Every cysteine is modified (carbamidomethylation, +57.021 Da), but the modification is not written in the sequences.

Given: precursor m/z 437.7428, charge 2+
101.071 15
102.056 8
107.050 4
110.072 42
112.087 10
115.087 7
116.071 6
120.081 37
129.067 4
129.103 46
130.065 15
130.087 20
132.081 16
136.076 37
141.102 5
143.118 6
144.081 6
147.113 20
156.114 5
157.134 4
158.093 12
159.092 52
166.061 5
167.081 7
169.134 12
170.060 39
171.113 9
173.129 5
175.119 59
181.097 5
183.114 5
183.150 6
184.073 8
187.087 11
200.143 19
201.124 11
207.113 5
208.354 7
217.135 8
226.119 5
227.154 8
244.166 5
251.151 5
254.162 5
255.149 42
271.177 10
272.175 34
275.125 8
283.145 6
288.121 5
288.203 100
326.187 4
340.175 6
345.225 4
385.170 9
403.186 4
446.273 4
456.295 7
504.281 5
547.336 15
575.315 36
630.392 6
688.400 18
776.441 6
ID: WLATDLR, confident
Formula: C40H63N11O11 | Error: +0.2 ppm | Matched intensity: 36% | Cleavages seen: 5 of 6 | Organism: Neurospora crassa | Stretches of unproven order: T4-D5
Annotation: 112.09 [imm R-NH3] | 158.09 [y1-NH3+] | 159.09 [imm W] | 175.12 [y1+] | 271.18 [y2-NH3+] | 272.18 [a2+] | 288.12 [internal-ATD] | 288.20 [y2+] | 504.28 [y4+] | 575.32 [y5+] | 688.40 [y6+]

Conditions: The biological source of the sample is Neurospora crassa. Recorded for this sample: strain: FGSC 2489; genotype: wild type; medium: Vogel's salts, pre-grown on 2% sucrose; treatment: glucomannodextrins; dose: 2 mM; time: 2 minute; extract: IMAC phosphopeptide enrichment. Proteolytic enzyme: trypsin. Acquired on Q Exactive.